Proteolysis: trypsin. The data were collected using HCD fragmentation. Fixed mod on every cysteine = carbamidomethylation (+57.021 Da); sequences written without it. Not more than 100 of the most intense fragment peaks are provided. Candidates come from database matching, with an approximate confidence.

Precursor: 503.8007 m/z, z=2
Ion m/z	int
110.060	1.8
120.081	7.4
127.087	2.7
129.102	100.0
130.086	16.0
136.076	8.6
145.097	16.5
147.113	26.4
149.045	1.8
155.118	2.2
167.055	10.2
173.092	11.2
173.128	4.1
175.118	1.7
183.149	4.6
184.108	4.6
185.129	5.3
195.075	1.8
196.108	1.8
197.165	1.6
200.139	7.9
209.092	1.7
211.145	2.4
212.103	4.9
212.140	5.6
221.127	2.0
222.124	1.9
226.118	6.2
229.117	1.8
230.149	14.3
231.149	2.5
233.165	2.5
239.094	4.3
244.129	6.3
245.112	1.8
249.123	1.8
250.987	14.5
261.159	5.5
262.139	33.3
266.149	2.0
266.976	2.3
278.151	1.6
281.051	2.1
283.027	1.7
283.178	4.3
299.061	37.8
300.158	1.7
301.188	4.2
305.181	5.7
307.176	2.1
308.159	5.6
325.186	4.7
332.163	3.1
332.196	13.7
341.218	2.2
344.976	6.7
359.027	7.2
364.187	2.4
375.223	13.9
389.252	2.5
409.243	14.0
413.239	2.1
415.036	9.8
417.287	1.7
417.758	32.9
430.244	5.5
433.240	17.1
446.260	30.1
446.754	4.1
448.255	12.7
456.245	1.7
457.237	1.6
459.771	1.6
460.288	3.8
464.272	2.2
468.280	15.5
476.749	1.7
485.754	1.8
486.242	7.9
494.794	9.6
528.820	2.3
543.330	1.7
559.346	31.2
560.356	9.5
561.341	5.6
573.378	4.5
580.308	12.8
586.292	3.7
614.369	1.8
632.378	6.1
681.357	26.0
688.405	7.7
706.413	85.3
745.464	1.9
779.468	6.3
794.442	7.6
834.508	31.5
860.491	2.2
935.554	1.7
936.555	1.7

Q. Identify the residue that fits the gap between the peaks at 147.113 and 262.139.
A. The observed gap, 115.026, agrees with the residue mass of aspartate (D), 115.027.

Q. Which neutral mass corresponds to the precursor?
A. 1005.587 Da = 2 × (m/z − 1.00728).

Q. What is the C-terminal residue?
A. Lysine [K].

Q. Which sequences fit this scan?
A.
1. ATKFLALDK | almost certain

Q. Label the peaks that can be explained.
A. 147.113 (y1 +K), 262.139 (y2 +D), 375.223 (y3 +L), 446.260 (y4 +A), 559.346 (y5 +L), 706.413 (y6 +F), 834.508 (y7 +K), 417.758 (y7++), 935.554 (y8 +T), 468.280 (y8++), 173.092 (b2 +AT), 301.188 (b3 +K), 448.255 (b4 +F), 561.341 (b5 +L), 632.378 (b6 +A), 745.464 (b7 +L), 860.491 (b8 +D), 129.102 (y1-H2O), 130.086 (y1-NH3), 244.129 (y2-H2O), 245.112 (y2-NH3), 688.405 (y6-H2O), 409.243 (y7-NH3++), 459.771 (y8-NH3++), 283.178 (b3-H2O), 430.244 (b4-H2O), 543.330 (b5-H2O), 614.369 (b6-H2O), 145.097 (a2), 494.794 (precursor-H2O++), 185.129 (int LA), 212.140 (int TK-H2O), 229.117 (int LD), 230.149 (int TK), 233.165 (int FL-CO), 261.159 (int FL), 300.158 (int ALD), 332.196 (int FLA), 389.252 (int KFL), 413.239 (int LALD), 460.288 (int KFLA), 120.081 (F immonium), 936.555 (y8 M+1)

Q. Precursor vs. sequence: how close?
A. Since the calculated m/z is 503.8002, the error works out to +1.0 ppm.

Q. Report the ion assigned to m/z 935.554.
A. mz=935.554; ion=y8; description=the last 8 residues (TKFLALDK), charge 1+

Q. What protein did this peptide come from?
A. Lariat debranching enzyme (DBR1, Q9UK59), residues 248 to 256.

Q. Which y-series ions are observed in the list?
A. y1, y2, y3, y4, y5, y6, y7 and y8.